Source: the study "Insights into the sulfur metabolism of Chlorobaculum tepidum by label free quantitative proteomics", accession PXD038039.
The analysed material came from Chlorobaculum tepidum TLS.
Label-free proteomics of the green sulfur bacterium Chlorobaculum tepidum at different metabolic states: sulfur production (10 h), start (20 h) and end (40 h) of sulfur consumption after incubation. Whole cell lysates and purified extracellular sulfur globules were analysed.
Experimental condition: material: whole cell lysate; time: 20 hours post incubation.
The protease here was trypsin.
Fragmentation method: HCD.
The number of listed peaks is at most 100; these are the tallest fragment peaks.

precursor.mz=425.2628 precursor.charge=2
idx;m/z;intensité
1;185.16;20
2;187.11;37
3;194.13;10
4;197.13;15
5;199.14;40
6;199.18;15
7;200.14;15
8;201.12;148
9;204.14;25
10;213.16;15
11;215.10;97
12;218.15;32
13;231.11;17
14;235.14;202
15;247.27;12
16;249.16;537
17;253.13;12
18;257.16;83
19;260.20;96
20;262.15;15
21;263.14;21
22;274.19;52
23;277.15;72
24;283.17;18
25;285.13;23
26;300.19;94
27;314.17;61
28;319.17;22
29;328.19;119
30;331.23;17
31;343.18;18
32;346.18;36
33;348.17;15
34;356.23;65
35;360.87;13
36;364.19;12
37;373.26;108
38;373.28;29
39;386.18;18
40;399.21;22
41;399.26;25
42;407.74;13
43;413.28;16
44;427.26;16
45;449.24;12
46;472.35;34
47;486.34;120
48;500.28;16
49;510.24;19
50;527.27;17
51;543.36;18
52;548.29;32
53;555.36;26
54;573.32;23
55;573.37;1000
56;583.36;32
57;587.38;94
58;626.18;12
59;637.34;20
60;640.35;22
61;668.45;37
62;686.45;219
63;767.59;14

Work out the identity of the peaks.
internal IV-CO 185.16
internal VV 199.14
internal LS 201.12
internal IV 213.16
a2 249.16
y2-NH3 257.16
y2 274.19
b2 277.15
internal SIV 300.19
b3-H2O 346.18
y3-NH3 356.23
b3 364.19
y3 373.26
internal SIVV 399.26
internal LSIV 413.28
y4 486.34
y5-H2O 555.36
y5 573.37
y6-H2O 668.45
y6 686.45

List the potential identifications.
YLSIVVR
Confidence: 0.99

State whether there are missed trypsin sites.
Zero missed sites.

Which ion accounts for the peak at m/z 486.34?
That's y4 at m/z 486.34, in other words the last 4 residues (IVVR), charge 1+.